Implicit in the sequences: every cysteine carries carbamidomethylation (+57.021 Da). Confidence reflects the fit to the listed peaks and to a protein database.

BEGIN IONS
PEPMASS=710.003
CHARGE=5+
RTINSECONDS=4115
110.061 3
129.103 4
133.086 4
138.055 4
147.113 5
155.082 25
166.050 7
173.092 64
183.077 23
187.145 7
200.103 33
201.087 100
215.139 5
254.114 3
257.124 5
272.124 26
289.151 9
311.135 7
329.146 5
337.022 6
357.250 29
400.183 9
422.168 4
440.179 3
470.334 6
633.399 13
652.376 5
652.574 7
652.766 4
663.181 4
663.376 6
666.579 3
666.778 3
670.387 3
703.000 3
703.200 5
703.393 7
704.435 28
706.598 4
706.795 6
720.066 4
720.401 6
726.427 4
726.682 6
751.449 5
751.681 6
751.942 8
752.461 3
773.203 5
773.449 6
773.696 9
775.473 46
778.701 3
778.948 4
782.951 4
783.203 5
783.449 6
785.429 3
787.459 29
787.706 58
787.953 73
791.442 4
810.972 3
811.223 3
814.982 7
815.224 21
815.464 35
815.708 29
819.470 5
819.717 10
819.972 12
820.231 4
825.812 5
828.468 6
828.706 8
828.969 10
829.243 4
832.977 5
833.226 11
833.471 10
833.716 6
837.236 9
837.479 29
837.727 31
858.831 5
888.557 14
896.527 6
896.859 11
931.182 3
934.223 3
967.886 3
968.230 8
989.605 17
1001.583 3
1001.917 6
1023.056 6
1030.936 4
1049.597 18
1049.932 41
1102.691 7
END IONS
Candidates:
1) AEAQGSTTLLVSYRHGHVHLSAKITIAAYLPLK, 90%
Mods: none | Monoisotopic mass: 3544.9518 Da | Source protein: Nuclear pore membrane glycoprotein 210 (NUP210, Q8TEM1) | Protein positions: 612-644 | Precursor neutral mass: 3544.979 Da | Residues whose order the peaks leave open: A1-E2, G5-S6, S12-K23, P31-L32
Peaks accounted for: 147.113 y(1), 357.250 y(3), 470.334 y(4), 633.399 y(5), 704.435 y(6), 775.473 y(7), 888.557 y(8), 989.605 y(9), 1102.691 y(10), 825.812 y(22)^3, 858.831 y(23)^3, 896.527 y(24)^3, 934.223 y(25)^3, 1001.583 y(27)^3, 1049.597 y(29)^3, 201.087 b(2), 272.124 b(3), 400.183 b(4), 129.103 y(1)-H2O, 183.077 b(2)-H2O, 254.114 b(3)-H2O, 440.179 b(5)-NH3, 173.092 a(2), 706.598 p-NH3^5, 257.124 int AQG, 311.135 int EAQ-H2O, 329.146 int EAQ, 706.795 p-NH3^5 13C, 896.859 y(24)^3 13C, 1001.917 y(27)^3 13C, 1049.932 y(29)^3 13C

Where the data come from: Organism(s): Homo sapiens. The peptides come from proteins digested with trypsin. Fragmentation used: HCD.